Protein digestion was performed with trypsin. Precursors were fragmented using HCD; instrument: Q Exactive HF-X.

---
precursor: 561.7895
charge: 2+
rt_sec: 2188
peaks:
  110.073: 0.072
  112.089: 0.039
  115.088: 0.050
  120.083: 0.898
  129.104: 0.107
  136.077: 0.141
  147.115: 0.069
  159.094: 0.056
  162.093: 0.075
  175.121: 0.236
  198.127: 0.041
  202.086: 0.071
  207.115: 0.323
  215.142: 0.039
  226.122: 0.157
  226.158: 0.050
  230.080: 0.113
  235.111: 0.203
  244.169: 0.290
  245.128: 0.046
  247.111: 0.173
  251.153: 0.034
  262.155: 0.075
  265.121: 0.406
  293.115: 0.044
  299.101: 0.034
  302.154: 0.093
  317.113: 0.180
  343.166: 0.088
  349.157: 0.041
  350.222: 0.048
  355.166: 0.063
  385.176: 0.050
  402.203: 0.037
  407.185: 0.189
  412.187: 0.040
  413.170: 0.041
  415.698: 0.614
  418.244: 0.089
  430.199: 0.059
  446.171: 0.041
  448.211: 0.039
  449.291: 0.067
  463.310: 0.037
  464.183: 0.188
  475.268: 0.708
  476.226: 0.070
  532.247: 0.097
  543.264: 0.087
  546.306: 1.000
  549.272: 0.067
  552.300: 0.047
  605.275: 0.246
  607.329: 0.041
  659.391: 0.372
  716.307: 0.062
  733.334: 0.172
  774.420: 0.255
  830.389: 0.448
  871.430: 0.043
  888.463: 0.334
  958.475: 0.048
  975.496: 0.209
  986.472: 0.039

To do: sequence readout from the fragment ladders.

The neutral mass calculated from the precursor m/z 561.7895 and charge 2+ is 1121.564 Da.

With water plus a proton (19.018) as the starting point, the y ladder from the C-terminus reads:
y1 175.121: +156.103 = R
y2 262.155: +87.034 = S
y ion 418.244: +156.089 = a gap that could be R, or G + V
y ion 475.268: +57.024 = G
y ion 546.306: +71.038 = A
y ion 659.391: +113.085 = L/I
y ion 774.420: +115.029 = D
y ion 888.463: +114.043 = N
y ion 975.496: +87.033 = S
Taking the last y ion from MH+ leaves 147.08 = F

We read the b series from the N-terminus, starting from a proton (1.007):
b2 235.111: +234.104 = a gap that could be A + Y, or F + S, or H + P
b3 349.157: +114.046 = N
b4 464.183: +115.026 = D

Partial sequence: FSNDLAG(156.089 Da)SR. L is written for L/I.

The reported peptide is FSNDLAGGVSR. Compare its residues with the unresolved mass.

GV accounts for the 156.089 gap (calc. 156.090).
Total: 1121.547 Da calculated, 1121.564 Da from the precursor.

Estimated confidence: 99%
Fragment matches: {"Imm-R-17": 112.089, "Imm-F": 120.083, "y1": 175.121, "int(SN)": 202.086, "a2": 207.115, "int(ND)": 230.080, "b2": 235.111, "y2-17": 245.128, "y2": 262.155, "int(SND-18)": 299.101, "int(SND)": 317.113, "int(NDL)": 343.166, "b3": 349.157, "y4": 418.244, "int(SNDL)": 430.199, "b4-18": 446.171, "b4": 464.183, "y5": 475.268, "y6": 546.306, "y7": 659.391, "y8": 774.420, "y9-17": 871.430, "y9": 888.463, "y10-17": 958.475, "y10": 975.496}